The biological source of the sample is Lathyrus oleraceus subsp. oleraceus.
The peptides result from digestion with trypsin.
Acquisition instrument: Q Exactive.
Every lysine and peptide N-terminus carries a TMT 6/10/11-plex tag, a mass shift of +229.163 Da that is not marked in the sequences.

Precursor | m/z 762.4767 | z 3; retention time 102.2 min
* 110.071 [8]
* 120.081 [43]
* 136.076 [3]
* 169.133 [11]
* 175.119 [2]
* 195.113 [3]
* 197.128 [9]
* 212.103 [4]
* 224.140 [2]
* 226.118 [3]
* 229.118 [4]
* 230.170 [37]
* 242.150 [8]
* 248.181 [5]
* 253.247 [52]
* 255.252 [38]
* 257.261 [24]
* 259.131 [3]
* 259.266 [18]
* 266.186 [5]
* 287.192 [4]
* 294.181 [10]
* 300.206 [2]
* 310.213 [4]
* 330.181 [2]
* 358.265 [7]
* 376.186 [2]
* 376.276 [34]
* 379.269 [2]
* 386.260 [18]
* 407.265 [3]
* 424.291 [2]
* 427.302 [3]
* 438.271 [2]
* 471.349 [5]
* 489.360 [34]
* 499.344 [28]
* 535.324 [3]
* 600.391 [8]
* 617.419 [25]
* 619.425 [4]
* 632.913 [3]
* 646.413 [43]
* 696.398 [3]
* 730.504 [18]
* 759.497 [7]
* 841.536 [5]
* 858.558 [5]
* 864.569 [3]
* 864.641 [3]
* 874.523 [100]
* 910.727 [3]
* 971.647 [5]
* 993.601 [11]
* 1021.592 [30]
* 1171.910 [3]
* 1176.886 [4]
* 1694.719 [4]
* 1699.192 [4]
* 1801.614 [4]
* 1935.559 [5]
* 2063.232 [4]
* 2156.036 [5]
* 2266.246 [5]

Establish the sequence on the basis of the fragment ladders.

The precursor ion (m/z 762.4767, charge 3+) has a neutral mass of 2284.408 Da.

The y-ion series, read from the C-terminus, with a start of 19.018 (water plus a proton):
y1 376.276: +357.258 = K(+229.16)
y2 489.360: +113.084 = L/I
y3 617.419: +128.059 = Q
y4 730.504: +113.085 = L/I
y5 858.558: +128.054 = Q
y6 971.647: +113.089 = L/I
Last y ion to whole peptide (MH+): 1313.77 = residues left unassigned

b fragments, read from the N-terminus, starting with one proton (1.007):
b1 287.192: +286.185 = G with the terminal +229.16
b2 386.260: +99.068 = V
b3 499.344: +113.084 = L/I
b4 646.413: +147.069 = F
b5 759.497: +113.084 = L/I
b6 874.523: +115.026 = D
b7 1021.592: +147.069 = F

From b 1021.592, y 971.647 and the neutral mass: 293.18 = residues left unassigned

These steps get as far as GVLFLDF<293.18>LQLQLK, leaving the gaps open. I and L are not distinguished.

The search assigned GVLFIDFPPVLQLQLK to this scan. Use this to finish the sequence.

293.18 = PPV (calculated 293.174)
Calculated mass 2284.396 Da; observed 2284.408 Da.

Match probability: 99%
Fragment ions: 376.276 = y1+; 489.360 = y2+; 617.419 = y3+; 730.504 = y4+; 858.558 = y5+; 971.647 = y6+; 632.913 = y9++; 287.192 = b1+; 386.260 = b2+; 499.344 = b3+; 646.413 = b4+; 759.497 = b5+; 874.523 = b6+; 1021.592 = b7+; 600.391 = y3-NH3+; 841.536 = y5-NH3+; 358.265 = a2+; 471.349 = a3+; 993.601 = a7+; 169.133 = internal-PV-CO; 195.113 = internal-PP; 197.128 = internal-PV; 229.118 = internal-ID; 242.150 = internal-LQ; 294.181 = internal-PPV; 310.213 = internal-PVL; 376.186 = internal-FID; 407.265 = internal-PPVL; 438.271 = internal-PVLQ; 535.324 = internal-PPVLQ; 120.081 = immonium F; 230.170 = intact tag